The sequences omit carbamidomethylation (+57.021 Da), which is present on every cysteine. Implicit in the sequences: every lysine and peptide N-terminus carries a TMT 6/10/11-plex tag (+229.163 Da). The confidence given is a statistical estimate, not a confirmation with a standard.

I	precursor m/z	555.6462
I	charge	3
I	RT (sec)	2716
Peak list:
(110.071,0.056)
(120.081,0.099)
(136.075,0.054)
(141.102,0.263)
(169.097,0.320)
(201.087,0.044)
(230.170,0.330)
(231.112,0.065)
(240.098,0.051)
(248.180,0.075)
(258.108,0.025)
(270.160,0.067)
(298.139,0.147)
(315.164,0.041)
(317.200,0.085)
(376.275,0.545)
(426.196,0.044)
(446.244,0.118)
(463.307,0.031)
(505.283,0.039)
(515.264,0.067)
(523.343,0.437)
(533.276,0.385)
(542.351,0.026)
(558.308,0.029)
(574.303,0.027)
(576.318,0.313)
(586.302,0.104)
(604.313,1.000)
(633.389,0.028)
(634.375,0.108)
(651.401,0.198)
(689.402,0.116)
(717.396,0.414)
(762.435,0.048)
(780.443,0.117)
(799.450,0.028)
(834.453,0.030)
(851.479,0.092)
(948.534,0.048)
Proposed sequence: SESAIPAEQFK, probability 99%
Modified residues: only the fixed ones
Molecular formula: C69[13C]8H123N15[15N]2O23
Intensity explained: 92%
Cleavages seen: 10 of 10
Identified fragments: 120.081 Imm-F, 141.102 int. PA-CO, 169.097 int. PA, 201.087 int. AE, 230.170 tag ion, 240.098 int. EQ-H2O, 258.108 int. EQ, 298.139 int. PAE, 317.200 b1, 376.275 y1, 426.196 int. PAEQ, 446.244 b2, 505.283 a3, 515.264 b3-H2O, 523.343 y2, 533.276 b3, 576.318 a4, 586.302 b4-H2O, 604.313 b4, 633.389 y3-H2O, 634.375 y3-NH3, 651.401 y3, 689.402 a5, 717.396 b5, 762.435 y4-H2O, 780.443 y4, 834.453 y5-NH3, 851.479 y5, 948.534 y6

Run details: For digestion, trypsin was used.